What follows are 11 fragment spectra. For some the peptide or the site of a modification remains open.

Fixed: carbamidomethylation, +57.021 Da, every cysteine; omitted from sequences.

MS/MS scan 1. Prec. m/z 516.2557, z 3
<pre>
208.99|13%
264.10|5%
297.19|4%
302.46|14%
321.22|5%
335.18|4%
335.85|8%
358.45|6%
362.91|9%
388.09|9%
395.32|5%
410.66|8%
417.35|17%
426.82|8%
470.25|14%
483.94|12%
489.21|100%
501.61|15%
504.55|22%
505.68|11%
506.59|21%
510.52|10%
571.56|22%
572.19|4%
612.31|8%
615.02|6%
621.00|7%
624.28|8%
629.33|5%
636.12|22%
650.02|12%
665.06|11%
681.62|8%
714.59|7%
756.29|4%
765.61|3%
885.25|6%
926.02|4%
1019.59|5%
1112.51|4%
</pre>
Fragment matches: none made
Best candidate: no confident match

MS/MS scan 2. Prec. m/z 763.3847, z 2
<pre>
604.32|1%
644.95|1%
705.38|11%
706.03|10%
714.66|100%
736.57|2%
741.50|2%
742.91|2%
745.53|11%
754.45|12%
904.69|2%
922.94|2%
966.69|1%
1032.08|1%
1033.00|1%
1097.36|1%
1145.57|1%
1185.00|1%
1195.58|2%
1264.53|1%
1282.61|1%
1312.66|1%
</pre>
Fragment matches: y6 604.32; b11 1195.58; b12 1282.61; p-H3PO4^2 714.66; p-H2O^2 754.45
Best candidate: RGS(+79.97)LTLTISGESPK
Posterior probability: 65%
Close rivals: RGSLT(+79.97)LTISGESPK [15%]; RGSLTLT(+79.97)ISGESPK [5%]

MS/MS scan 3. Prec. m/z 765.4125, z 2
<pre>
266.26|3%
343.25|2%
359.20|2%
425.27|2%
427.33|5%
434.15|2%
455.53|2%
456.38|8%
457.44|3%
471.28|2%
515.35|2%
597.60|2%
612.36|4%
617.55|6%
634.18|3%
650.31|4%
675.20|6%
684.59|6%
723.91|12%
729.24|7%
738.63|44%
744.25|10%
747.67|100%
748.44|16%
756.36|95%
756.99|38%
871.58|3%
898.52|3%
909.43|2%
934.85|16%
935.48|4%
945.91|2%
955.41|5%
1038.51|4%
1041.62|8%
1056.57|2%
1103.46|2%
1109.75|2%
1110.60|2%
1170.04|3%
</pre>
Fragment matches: none made
Best candidate: no reliable match

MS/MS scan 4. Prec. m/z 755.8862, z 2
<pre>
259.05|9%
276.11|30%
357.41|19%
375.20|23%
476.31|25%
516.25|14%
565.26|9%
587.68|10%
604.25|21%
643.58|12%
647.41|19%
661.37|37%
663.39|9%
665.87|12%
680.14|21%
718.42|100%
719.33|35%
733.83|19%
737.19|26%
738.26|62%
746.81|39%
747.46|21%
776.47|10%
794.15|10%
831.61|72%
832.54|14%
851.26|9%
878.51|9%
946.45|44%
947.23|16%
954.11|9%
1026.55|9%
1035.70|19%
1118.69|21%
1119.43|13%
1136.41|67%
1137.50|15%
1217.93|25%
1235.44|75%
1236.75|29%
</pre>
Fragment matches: none made
Best candidate: no reliable match

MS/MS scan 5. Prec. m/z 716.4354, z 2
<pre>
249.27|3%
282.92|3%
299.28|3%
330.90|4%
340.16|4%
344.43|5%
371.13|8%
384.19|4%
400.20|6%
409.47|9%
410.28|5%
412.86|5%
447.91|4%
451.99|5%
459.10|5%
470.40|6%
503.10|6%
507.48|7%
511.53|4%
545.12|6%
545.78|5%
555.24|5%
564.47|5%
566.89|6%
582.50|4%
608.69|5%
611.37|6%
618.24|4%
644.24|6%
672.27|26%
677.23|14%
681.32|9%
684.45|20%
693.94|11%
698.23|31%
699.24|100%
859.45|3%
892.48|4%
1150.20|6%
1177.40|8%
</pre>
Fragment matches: none made
Best candidate: no confident match

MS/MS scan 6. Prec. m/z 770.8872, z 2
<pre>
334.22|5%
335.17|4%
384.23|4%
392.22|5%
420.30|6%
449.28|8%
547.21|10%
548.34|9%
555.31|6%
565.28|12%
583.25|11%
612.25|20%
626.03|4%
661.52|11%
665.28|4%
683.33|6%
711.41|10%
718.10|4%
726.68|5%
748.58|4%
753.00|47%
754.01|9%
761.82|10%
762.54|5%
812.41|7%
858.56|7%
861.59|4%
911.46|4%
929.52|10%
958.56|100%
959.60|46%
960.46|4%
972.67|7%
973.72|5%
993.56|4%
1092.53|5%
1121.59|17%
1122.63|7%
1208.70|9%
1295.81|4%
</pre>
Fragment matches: y5 547.21; y8 858.56; y9 929.52; b5 612.25; b6 683.33; y9-H2O 911.46; b6-H2O 665.28; p-H2O^2 761.82
Best candidate: IEHTMATPLEDVGK
Posterior probability: 45%

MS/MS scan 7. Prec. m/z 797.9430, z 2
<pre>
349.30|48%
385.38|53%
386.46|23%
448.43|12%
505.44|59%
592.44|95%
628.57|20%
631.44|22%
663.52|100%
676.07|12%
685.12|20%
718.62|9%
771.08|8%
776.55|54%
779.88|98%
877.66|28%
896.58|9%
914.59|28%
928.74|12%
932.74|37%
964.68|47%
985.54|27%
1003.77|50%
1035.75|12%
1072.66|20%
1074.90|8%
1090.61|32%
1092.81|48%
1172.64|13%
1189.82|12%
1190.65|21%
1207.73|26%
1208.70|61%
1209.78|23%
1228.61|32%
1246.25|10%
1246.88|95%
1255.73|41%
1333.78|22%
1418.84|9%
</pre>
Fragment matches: none made
Best candidate: none found

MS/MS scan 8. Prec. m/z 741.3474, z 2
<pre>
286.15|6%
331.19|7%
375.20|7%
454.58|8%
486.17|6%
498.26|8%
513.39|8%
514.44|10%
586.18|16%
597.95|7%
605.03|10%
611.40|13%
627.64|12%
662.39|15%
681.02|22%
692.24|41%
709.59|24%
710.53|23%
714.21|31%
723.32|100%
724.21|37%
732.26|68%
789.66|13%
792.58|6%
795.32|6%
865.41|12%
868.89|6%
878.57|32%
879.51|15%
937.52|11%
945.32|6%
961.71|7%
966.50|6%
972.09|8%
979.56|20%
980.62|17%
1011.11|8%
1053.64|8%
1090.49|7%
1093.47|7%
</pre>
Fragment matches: y3 331.19; y4 498.26; y5 611.40; y8 878.57; y9 979.56; y11^2 605.03; y12^2 662.39; b4 375.20; y5-H3PO4 513.39; y9-H2O 961.71; b5-NH3 486.17; b10-H2O 966.50; b11-H3PO4 1053.64; p-H3PO4^2 692.24; p-H2O^2 732.26; y8 13C 879.51
Best candidate: GTDTQTPAVLS(+79.97)PSK
Posterior probability: 95%
Mods: phosphorylation on S11
Formula: C59H101N16O26P
Explained intensity: 40%
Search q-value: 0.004

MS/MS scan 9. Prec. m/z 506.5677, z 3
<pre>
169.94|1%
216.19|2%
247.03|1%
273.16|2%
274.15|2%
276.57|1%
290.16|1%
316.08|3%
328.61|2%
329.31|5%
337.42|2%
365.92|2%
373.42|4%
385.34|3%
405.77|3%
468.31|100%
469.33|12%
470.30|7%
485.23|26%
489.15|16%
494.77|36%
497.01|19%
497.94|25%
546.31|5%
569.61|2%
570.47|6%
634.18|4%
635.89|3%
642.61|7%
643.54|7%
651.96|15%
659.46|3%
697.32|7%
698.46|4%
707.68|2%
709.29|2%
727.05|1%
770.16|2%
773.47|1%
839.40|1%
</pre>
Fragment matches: none made
Best candidate: unknown

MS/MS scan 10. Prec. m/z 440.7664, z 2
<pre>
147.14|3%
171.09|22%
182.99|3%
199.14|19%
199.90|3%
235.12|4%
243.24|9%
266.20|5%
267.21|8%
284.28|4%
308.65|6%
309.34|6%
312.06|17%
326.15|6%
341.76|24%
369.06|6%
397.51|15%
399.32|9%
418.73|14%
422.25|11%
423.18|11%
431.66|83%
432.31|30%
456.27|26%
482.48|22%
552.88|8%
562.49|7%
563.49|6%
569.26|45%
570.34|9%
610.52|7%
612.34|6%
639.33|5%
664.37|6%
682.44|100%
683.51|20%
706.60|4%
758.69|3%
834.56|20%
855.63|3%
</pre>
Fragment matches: y1 147.14; y3 399.32; y4 456.27; y5 569.26; y6 682.44; y6^2 341.76; b2 199.14; b3 312.06; b5 482.48; y2-H2O 266.20; y2-NH3 267.21; y6-H2O 664.37; a2 171.09; p-H2O^2 431.66; y5 13C 570.34; y6 13C 683.51
Best candidate: VVLLGDHK
Posterior probability: 95%
Mods: none
Formula: C40H69N11O11
Explained intensity: 68%
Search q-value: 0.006

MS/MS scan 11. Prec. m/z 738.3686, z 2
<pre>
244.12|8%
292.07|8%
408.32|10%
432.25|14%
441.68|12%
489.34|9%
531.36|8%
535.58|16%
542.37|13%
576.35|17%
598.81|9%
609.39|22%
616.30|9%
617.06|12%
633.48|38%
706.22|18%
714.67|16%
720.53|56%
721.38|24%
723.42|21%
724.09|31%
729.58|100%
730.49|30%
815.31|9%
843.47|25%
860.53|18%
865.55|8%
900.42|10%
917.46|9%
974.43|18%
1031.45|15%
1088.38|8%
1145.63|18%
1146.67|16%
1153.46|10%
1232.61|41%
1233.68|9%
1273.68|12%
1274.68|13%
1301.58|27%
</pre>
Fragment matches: none made
Best candidate: no reliable match

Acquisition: Derived from Homo sapiens. The enzyme used for digestion was trypsin. Fragment m/z values are accurate only to about 0.5.